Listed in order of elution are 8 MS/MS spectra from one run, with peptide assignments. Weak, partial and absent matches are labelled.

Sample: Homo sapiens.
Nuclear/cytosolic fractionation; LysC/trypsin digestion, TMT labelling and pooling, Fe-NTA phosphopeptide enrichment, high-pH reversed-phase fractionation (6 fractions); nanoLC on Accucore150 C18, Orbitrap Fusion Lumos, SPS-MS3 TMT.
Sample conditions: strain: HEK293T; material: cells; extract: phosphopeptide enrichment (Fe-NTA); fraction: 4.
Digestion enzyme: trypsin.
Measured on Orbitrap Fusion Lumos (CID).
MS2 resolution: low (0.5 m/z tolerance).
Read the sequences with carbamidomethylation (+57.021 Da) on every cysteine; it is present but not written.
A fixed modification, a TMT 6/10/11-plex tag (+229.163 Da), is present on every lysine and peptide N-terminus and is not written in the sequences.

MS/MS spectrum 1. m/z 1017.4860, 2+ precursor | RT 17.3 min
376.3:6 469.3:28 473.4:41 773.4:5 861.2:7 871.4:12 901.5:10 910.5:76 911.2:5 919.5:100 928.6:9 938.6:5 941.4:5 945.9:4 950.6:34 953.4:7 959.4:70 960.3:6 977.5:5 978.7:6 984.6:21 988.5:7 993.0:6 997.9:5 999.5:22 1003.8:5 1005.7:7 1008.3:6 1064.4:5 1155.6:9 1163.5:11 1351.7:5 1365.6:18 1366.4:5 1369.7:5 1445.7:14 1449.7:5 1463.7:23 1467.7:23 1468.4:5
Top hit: VAS[+79.9663]PSQGQVGSSS[+79.9663]PK (likely) or VAS[+79.9663]PSQGQVGSS[+79.9663]SPK (long shot) or VAS[+79.9663]PSQGQVGS[+79.9663]SSPK (long shot)
Labelled peaks for the leading candidate: y1 = 376.3 | b3-H3PO4 = 469.3 | y2 = 473.4 | y6-H3PO4 = 773.4 | y6 = 871.4 | b7-NH3 = 919.5 | y7-NH3 = 953.4 | b8 = 1064.4 | y9 = 1155.6 | b9 = 1163.5 | y12-H3PO4 = 1369.7 | y12-H2O = 1449.7 | b13-H3PO4 = 1463.7 | y12 = 1467.7

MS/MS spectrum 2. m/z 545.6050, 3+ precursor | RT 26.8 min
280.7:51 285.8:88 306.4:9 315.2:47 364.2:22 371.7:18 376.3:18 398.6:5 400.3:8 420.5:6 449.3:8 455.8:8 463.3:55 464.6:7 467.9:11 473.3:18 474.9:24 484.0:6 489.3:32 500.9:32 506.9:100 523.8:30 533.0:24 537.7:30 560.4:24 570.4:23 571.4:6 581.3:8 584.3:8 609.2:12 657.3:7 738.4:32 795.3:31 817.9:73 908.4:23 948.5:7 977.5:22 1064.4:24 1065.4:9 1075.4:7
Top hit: YSEEGLS[+79.9663]PSK (very likely)
Calculated monoisotopic mass: 1633.8006 Da
Order not shown by the fragments: Y1-E3
Labelled peaks: y3 2+ = 280.7 | y4-H3PO4 2+ = 315.2 | y4 2+ = 364.2 | y5-H3PO4 2+ = 371.7 | y1 = 376.3 | b5 2+ = 398.6 | y6-H3PO4 2+ = 400.3 | y5 2+ = 420.5 | y6 2+ = 449.3 | y2 = 463.3 | y7-H3PO4 2+ = 464.6 | b7-H3PO4 2+ = 489.3 | b8-H3PO4 2+ = 537.7 | y3 = 560.4 | a3 or b9-H3PO4 2+ = 581.3 | b3 = 609.2 | b4 = 738.4 | b5 = 795.3 | b6 = 908.4 | b7-H3PO4 = 977.5 | b7 = 1075.4

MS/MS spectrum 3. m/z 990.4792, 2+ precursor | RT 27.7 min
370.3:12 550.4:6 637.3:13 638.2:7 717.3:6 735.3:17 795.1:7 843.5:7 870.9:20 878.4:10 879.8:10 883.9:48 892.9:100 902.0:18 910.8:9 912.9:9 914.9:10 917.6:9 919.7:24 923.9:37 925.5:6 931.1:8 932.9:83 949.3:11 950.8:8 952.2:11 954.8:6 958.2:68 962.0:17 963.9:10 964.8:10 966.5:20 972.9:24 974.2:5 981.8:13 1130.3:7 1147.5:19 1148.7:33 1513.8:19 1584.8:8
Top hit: S[+79.9663]APTS[+79.9663]PTATNISSK (likely) or S[+79.9663]APT[+79.9663]SPTATNISSK (long shot) or SAPT[+79.9663]S[+79.9663]PTATNISSK (long shot)
Labelled peaks for the leading candidate: b2-H3PO4 = 370.3 | y3 = 550.4 | b5-H3PO4 = 735.3 | y6 = 878.4 | y7 = 949.3 | y9-NH3 = 1130.3 | y9 = 1147.5

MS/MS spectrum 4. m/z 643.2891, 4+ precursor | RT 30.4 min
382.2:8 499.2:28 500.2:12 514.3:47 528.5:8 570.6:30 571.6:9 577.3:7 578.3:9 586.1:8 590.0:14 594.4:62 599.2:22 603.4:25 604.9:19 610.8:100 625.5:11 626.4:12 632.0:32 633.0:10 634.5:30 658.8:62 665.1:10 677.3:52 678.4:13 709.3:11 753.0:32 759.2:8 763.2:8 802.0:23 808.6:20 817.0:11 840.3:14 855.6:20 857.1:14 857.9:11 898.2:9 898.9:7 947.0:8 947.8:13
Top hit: GNIYYQSYEHRS[+79.9663]PS[+79.9663]PNIR (likely) or GNIYYQS[+79.9663]YEHRSPS[+79.9663]PNIR (long shot)
Labelled peaks for the leading candidate: y6 2+ = 382.2 | y4 = 499.2 | y4 M+1 = 500.2 | b3 = 514.3 | y14 3+ = 632.0 | b14-H3PO4 3+ = 658.8 | b4 = 677.3 | b4 M+1 = 678.4 | y11-H3PO4 2+ = 709.3 | y12-H3PO4 2+ = 753.0 | y6 = 763.2 | y12 2+ = 802.0 | y13-H3PO4 2+ = 817.0 | b5 = 840.3 | b12-H3PO4 2+ = 855.6 | y14-H3PO4 2+ = 898.9 | y14 2+ = 947.8

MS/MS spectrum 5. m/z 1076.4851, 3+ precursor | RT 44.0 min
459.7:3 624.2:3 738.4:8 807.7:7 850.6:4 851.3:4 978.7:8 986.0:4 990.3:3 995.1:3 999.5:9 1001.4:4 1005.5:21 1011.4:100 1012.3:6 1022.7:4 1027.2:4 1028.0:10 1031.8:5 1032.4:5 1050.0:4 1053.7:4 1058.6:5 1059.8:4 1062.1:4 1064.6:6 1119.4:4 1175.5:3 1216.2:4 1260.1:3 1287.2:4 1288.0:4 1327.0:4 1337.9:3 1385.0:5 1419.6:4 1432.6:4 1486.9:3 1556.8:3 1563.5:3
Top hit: GYSSPEPDIQDS[+79.9663]S[+79.9663]GSEAQSVKPSTR (long shot) or GYSSPEPDIQDS[+79.9663]SGSEAQS[+79.9663]VKPSTR (long shot) or GYSSPEPDIQDSSGS[+79.9663]EAQS[+79.9663]VKPSTR (long shot) or GYSSPEPDIQDSS[+79.9663]GSEAQS[+79.9663]VKPSTR (long shot)
Labelled peaks for the leading candidate: b4 = 624.2 | y12 2+ = 738.4 | b6 = 850.6 | b17-H3PO4 2+ = 999.5 | y16 2+ = 1027.2 | b9 = 1175.5

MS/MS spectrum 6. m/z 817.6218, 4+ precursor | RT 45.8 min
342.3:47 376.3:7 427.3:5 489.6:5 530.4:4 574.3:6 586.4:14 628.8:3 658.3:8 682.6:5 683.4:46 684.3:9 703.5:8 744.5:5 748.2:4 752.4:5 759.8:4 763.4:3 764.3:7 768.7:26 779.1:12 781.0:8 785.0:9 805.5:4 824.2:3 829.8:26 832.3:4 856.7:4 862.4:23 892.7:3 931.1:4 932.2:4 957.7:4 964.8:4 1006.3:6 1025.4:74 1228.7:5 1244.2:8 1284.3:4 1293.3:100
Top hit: NSVQSGES[+79.9663]DS[+79.9663]DEEEESKEPPIK (toss-up) or NSVQS[+79.9663]GESDS[+79.9663]DEEEESKEPPIK (long shot) or NSVQSGES[+79.9663]DSDEEEES[+79.9663]KEPPIK (long shot) or NSVQS[+79.9663]GES[+79.9663]DSDEEEESKEPPIK (long shot)
Labelled peaks for the leading candidate: y4 2+ = 342.3 | y1 = 376.3 | b3 = 530.4 | y3 = 586.4 | y7 2+ = 628.8 | b4 = 658.3 | y4 = 683.4 | y4 M+1 = 684.3 | b11 2+ = 748.2 | b14-H3PO4 2+ = 892.7 | b15 2+ = 1006.3 | b17 2+ = 1228.7 | b18-H3PO4 2+ = 1244.2 | b18 2+ = 1293.3

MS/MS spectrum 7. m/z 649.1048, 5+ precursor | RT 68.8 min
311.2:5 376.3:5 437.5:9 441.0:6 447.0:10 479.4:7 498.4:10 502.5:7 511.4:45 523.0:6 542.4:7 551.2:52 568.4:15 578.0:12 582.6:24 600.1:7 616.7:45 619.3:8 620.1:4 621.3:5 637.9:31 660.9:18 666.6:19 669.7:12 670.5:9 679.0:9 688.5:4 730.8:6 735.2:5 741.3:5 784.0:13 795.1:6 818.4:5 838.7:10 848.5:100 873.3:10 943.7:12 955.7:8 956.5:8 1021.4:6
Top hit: HGGS[+79.9663]PQPLATTPLSQEPVNPPSEAS[+79.9663]PTR (toss-up) or HGGSPQPLATT[+79.9663]PLSQEPVNPPSEAS[+79.9663]PTR (long shot) or HGGS[+79.9663]PQPLATTPLSQEPVNPPSEASPT[+79.9663]R (long shot)
Labelled peaks for the leading candidate: b6 2+ = 437.5 | y9 2+ = 511.4 | b8 2+ = 542.4 | y10 2+ = 568.4 | b9 2+ = 578.0 | y12 2+ = 666.6 | y13 2+ = 730.8 | b13-H3PO4 2+ = 735.2 | b13 2+ = 784.0 | y14 2+ = 795.1 | b14-H2O 2+ = 818.4 | y15 2+ = 838.7 | b6 = 873.3 | y17 2+ = 943.7 | b17-H3PO4 2+ = 955.7 | y9 = 1021.4

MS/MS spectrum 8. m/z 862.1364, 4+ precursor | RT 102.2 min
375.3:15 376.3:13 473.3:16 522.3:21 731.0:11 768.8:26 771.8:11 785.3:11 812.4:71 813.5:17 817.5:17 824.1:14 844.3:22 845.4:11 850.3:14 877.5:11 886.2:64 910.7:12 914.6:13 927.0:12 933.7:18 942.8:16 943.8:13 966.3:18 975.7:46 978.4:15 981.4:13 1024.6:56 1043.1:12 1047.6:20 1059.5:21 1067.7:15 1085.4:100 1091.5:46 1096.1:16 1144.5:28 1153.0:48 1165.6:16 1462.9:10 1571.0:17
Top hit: ALVLDCHYPEDEVGQEDEAES[+79.9663]DIFSIR (very likely)
Calculated monoisotopic mass: 3444.5272 Da
Order not shown by the fragments: A1-D11, E12-V13, Q15-E16, D17-I23, S25-R27
Labelled peaks: y3 = 375.3 | y4 = 522.3 | b11 2+ = 771.8 | b13 2+ = 886.2 | b14 2+ = 914.6 | b15 2+ or y24 3+ = 978.4 | b16 2+ = 1043.1 | b17-H2O 2+ = 1091.5 | b23 2+ = 1462.9 | b25-H2O 2+ = 1571.0